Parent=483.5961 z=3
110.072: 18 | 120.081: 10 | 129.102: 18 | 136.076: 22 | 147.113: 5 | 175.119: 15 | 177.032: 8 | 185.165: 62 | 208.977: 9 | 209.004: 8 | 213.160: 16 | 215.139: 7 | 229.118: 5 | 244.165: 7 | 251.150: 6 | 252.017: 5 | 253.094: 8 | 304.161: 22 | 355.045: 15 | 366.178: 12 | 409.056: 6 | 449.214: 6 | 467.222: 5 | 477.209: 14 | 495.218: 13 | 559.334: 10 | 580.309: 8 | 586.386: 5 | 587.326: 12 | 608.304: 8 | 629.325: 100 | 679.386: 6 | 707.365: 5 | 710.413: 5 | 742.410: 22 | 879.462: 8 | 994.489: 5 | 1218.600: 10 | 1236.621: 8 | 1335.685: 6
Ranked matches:
- LVELDHLPVEER, probability 99%
Elemental formula: C64H105N17O21
Explained intensity: 63%
Bonds covered: 8 of 11
Source protein: fructose-bisphosphatase (LOC100833448, I1GVV8)
Observed mass: 1447.766 Da
Assignments: {"175.119": "y1 +R", "304.161": "y2 +E", "629.325": "y5 +PVE", "742.410": "y6 +L", "879.462": "y7 +H", "994.489": "y8 +D", "1236.621": "y10 +EL", "1335.685": "y11 +V", "213.160": "b2 +LV", "707.365": "b6", "1218.600": "y10-H2O", "185.165": "a2", "229.118": "internal VE", "251.150": "internal HL", "253.094": "internal DH", "366.178": "internal LDH", "495.218": "internal ELDH", "110.072": "imm. H"}

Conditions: The biological source of the sample is Brachypodium distachyon. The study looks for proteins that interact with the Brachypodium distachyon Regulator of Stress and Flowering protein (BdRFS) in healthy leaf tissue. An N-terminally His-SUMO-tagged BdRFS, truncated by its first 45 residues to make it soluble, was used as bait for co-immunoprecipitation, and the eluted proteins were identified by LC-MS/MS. Sample details: material: leaf; health: healthy; extract: co-immunoprecipitation eluate, in-gel trypsin digest. The protease here was trypsin. Tandem mass spectra were obtained on Q Exactive HF. Where isotope peaks gave a fragment's charge, it was converted to its singly charged m/z.